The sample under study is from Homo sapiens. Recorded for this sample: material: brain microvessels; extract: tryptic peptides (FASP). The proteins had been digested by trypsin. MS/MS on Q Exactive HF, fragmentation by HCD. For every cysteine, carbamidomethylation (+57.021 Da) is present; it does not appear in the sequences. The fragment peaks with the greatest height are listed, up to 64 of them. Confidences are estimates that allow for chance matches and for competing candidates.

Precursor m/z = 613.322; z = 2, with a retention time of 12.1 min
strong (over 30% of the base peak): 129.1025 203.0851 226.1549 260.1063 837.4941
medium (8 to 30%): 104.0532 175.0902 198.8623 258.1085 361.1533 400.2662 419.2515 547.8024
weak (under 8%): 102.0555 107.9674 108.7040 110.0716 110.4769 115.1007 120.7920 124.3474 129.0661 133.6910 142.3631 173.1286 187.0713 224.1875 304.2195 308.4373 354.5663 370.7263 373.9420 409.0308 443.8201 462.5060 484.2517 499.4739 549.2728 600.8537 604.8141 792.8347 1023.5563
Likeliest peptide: MAGEPKPDRPK
P(correct): 99%
Formula: C52H88N16O16S
Matched intensity: 74%
Bonds covered: 6 of 10
Protein's organism: Homo sapiens
Measured neutral mass: 1224.629 Da
Residues the ladder does not order: K6-D8, R9-K11
Assigned peaks:
  102.0555 immonium E
  104.0532 immonium M
  129.0661 int(AG)
  129.1025 y1-18
  175.0902 a2
  187.0713 int(GE)
  203.0851 b2
  226.1549 y2-18
  258.1085 int(AGE)
  260.1063 b3
  370.7263 y6^2+
  400.2662 y3
  419.2515 y7^2+
  547.8024 y10^2+
  604.8141 precursor-17^2+
  837.4941 y7
  1023.5563 y9